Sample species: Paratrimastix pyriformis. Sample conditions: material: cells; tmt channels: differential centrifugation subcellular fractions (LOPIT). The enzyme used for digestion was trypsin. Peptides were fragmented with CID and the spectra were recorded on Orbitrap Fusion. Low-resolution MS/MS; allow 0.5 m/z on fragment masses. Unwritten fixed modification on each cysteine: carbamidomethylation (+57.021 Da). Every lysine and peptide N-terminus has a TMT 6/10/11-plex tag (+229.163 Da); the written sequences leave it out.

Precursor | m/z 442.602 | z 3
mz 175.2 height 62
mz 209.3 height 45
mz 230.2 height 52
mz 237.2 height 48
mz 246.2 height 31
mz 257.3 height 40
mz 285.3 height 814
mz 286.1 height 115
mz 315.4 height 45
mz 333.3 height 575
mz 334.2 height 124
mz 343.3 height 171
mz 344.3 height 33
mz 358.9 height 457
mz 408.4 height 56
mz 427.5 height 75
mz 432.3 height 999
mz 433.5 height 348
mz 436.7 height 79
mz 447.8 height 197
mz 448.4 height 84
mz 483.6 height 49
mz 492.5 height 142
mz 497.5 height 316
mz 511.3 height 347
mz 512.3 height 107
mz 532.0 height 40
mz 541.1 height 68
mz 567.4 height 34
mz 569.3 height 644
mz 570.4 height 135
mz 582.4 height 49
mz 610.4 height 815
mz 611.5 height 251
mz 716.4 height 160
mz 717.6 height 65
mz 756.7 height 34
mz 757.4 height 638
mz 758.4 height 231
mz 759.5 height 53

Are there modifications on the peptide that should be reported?
No.

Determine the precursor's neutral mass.
Take the m/z, subtract 1.00728, multiply what remains by 3, and you get 1324.784 Da.

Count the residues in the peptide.
Its length is 10 residues.

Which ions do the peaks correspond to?
y_4: 432.3
b_4: 610.4
y_5++: 285.3
y_5: 569.3
b_5: 757.4
y_3: 333.3
y_6++: 358.9
b_3: 511.3
b_7++: 497.5
b_4 isotope: 611.5
b_5 isotope: 758.4
b_6++: 447.8
b_1: 343.3
y_6: 716.4
y_9++: 492.5
y_5 isotope: 570.4
b_3 isotope: 512.3
y_1: 175.2
y_7++: 408.4
a_4: 582.4
b_9-H2O++: 567.4
y_2: 246.2

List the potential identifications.
IPAVFHVSAR
Conf.: very high
Other contenders: none

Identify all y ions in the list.
y1, y2, y3, y4, y5, y6, y7 and y9.